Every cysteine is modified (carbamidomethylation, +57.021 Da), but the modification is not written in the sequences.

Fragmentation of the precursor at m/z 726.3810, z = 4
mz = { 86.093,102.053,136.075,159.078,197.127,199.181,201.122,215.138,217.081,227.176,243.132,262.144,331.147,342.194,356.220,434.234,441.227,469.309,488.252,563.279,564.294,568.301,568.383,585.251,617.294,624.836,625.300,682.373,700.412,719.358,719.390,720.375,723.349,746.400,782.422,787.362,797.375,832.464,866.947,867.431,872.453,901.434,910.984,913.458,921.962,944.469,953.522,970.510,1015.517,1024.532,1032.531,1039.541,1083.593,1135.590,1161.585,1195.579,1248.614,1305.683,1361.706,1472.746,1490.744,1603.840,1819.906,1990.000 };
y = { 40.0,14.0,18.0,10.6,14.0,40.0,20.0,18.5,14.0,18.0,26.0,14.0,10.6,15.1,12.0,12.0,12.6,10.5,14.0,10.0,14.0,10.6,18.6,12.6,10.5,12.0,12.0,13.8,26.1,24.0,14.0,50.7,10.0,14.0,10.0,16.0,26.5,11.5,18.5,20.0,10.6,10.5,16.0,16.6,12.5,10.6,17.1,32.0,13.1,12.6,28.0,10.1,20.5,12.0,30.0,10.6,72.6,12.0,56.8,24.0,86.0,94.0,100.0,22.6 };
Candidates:
#1 LIELVEESGISELEISEGEESVRISR: almost certain
PTMs: none | Chemical formula: C123H208N32O48 | Precursor error: +4.5 ppm | Matched intensity: 53% | From protein: Biotin carboxyl carrier protein of acetyl-CoA carboxylase (accB, P0ABE0)
Peak labels: [(199.181, "a2"), (201.122, "internal-IS"), (217.081, "internal-ES"), (227.176, "b2"), (356.220, "b3"), (469.309, "b4"), (700.412, "y6-NH3"), (866.947, "y15++"), (901.434, "y16-H2O++"), (970.510, "b9"), (1015.517, "y9-NH3"), (1032.531, "y9"), (1083.593, "b10"), (1161.585, "y10"), (1248.614, "y11"), (1361.706, "y12"), (1472.746, "y13-H2O"), (1490.744, "y13"), (1603.840, "y14"), (1819.906, "y16"), (1990.000, "y18")]

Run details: The sample material stems from Escherichia coli. The sample: extract: phosphopeptide enrichment. Proteins were subjected to digestion with trypsin. MS instrument: TripleTOF 5600.